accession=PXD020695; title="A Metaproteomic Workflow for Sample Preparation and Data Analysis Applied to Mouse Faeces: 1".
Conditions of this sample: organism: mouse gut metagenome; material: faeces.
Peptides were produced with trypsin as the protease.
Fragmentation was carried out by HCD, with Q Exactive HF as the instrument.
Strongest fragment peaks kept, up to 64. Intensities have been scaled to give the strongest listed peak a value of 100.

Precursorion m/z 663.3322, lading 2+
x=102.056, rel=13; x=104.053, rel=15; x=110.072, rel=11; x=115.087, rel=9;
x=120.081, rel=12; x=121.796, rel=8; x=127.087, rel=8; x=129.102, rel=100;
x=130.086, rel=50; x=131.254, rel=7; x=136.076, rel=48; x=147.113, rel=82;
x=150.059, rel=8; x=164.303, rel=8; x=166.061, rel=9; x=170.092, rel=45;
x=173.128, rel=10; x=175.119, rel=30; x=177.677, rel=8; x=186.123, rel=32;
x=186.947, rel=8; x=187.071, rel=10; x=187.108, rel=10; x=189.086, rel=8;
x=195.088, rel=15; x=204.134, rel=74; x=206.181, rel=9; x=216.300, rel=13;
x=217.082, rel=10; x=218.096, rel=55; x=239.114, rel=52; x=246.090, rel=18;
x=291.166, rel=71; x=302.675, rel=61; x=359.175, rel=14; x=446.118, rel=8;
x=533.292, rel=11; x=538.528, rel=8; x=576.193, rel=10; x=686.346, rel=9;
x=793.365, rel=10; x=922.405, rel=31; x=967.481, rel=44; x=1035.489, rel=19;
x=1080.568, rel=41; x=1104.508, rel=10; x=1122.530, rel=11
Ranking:
  NMLYRDELSGK (0.99)
Calculated mass: 1324.6445 Da | Mass error: +4.0 ppm | Matched intensity: 66% | Cleavages seen: 7 of 10 | Measured neutral mass: 1324.650 Da
Peak identities: 102.06 -> immonium E, 104.05 -> immonium M, 129.10 -> y1-18, 130.09 -> y1-17, 136.08 -> immonium Y, 147.11 -> y1, 186.12 -> y2-18, 187.11 -> y2-17, 204.13 -> y2, 218.10 -> a2, 246.09 -> b2, 291.17 -> y3, 359.18 -> b3, 533.29 -> y5, 793.37 -> b6, 922.41 -> b7, 967.48 -> y8, 1035.49 -> b8, 1080.57 -> y9, 1104.51 -> b9-18, 1122.53 -> b9